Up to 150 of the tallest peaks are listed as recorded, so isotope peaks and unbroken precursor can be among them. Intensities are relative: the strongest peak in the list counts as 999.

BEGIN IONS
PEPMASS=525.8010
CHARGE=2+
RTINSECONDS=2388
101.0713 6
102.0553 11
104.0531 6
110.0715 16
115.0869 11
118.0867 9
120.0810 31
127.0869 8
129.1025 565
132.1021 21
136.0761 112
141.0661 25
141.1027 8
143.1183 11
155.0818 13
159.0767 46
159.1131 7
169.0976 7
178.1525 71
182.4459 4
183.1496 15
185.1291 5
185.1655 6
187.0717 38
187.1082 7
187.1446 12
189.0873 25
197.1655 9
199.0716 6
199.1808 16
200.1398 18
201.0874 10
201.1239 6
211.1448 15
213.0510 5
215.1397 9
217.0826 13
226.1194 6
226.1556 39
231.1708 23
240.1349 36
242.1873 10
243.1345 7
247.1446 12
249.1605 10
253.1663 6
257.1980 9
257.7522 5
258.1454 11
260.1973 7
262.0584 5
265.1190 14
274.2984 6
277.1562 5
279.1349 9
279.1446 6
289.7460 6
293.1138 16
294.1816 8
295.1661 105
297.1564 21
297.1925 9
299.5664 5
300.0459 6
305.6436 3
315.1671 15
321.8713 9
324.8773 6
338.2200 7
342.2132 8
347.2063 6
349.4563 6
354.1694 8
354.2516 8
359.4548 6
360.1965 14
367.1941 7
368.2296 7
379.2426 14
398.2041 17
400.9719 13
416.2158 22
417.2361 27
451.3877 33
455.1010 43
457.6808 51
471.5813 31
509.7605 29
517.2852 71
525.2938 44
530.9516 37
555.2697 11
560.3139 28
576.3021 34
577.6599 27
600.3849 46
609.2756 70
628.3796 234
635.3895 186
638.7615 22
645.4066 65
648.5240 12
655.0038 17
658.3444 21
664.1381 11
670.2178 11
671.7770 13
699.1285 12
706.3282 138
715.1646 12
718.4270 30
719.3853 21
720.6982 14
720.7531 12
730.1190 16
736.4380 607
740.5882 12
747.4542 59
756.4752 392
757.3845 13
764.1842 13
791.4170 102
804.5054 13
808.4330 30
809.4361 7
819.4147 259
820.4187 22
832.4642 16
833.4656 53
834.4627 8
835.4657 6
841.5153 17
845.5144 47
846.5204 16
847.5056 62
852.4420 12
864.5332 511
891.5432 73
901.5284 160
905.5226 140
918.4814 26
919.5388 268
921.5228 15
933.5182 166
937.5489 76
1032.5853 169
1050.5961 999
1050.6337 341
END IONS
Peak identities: y1 +V (118.09) | y2 +L (231.17) | y5 +FRT (635.39) | y6 +T (736.44) | y7 +K (864.53) | b2 +GE (187.07) | b3 +K (315.17) | b4 +T (416.22) | b6 +FR (719.39) | b6^2 (360.20) | b8 +TL (933.52) | y6-H2O (718.43) | y7-NH3 (847.51) | b3-H2O (297.16) | b4-H2O (398.20) | a2 (159.08) | a8 (905.52) | prec-NH3^2 (517.29) | prec (1050.60) | immonium E (102.06) | immonium F (120.08)
Leading candidate: GEKTFRTLV
Confidence: very strong, 99%
Precursor mass error: +0.5 ppm | Backbone bonds with an ion: 6 of 8 | Protein's organism: Homo sapiens | Residues whose order the peaks leave open: G1-E2, F5-R6

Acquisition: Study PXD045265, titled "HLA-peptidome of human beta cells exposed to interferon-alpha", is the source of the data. The analysed material came from Homo sapiens. Sample conditions: strain: ECN90 beta-cell line; material: pancreatic beta cells; treatment: interferon-alpha; fraction: even HPLC fractions pool. No protease step here; the peptides were measured undigested. Acquisition instrument: Q Exactive HF.